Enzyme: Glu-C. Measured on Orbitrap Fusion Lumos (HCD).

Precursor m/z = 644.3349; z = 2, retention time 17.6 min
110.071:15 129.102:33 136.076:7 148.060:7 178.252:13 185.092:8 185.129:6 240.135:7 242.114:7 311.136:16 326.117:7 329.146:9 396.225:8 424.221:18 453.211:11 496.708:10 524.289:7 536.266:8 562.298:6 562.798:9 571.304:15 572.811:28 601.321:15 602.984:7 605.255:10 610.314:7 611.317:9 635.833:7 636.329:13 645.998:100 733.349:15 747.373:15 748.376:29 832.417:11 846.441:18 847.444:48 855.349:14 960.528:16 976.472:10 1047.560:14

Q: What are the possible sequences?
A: SGPSIVHRKC(cam)F (confidence 99%)

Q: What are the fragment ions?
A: {"Imm-H": 110.07, "b3": 242.11, "b4-H2O": 311.14, "y2": 326.12, "b4": 329.15, "b5-H2O": 424.22, "y4": 610.31, "y5": 747.37, "y6": 846.44}

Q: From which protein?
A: Actin, cytoplasmic 2 (ACTG1, P63261), residues 365 to 375; it is shared, with other genes numbering 5.

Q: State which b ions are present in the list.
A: b3 and b4.